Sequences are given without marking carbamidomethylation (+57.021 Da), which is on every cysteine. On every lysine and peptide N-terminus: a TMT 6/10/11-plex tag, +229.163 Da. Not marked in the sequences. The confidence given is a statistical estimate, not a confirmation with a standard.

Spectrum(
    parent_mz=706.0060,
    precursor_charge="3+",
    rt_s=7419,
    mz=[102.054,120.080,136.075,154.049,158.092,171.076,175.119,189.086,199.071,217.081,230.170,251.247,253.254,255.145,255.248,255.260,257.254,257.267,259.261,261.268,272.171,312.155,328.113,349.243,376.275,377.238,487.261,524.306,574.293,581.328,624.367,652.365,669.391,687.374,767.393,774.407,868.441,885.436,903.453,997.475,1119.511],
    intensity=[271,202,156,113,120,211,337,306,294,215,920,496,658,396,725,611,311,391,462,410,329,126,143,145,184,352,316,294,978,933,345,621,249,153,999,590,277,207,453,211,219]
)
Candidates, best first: {"FFGAN(deam)TESEESLSSQPR": "secure, 99%"}
Mods: deamidation on N5 | Elemental formula: C88[13C]4H139N22[15N]O34 | Calculated mass: 2114.9959 Da | Error: +0.1 ppm | Explained intensity: 67% | Backbone bonds with an ion: 14 of 16 | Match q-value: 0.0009 | From protein: Vitellogenin (MGAL_10B083961, A0A8B6F3S5) | Organism: Mytilus galloprovincialis | Order taken from the database: S8-E9, S14-Q15
Peak annotations: 175.119 -> y1+; 272.171 -> y2+; 487.261 -> y4+; 574.293 -> y5+; 687.374 -> y6+; 774.407 -> y7+; 903.453 -> y8+; 1119.511 -> y10+; 377.238 -> b1+; 524.306 -> b2+; 581.328 -> b3+; 652.365 -> b4+; 767.393 -> b5+; 868.441 -> b6+; 997.475 -> b7+; 158.092 -> y1-NH3+; 255.145 -> y2-NH3+; 885.436 -> y8-H2O+; 349.243 -> a1+; 624.367 -> a4+; 189.086 -> N(deam)T-CO internal; 199.071 -> N(deam)T-H2O internal; 217.081 -> N(deam)T internal; 102.054 -> Imm-E; 120.080 -> Imm-F; 230.170 -> cleaved tag

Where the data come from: Material from Mytilus galloprovincialis was analysed. Sample details: material: oocytes; multiplexed conditions: seawater control, DMSO 1.5 M, ethylene glycol 1.5 M, each cryoprotectant with flash freezing or monitored slow freezing; fraction: 3. The proteins had been digested by trypsin. What were the spectra measured on? LTQ Orbitrap Elite.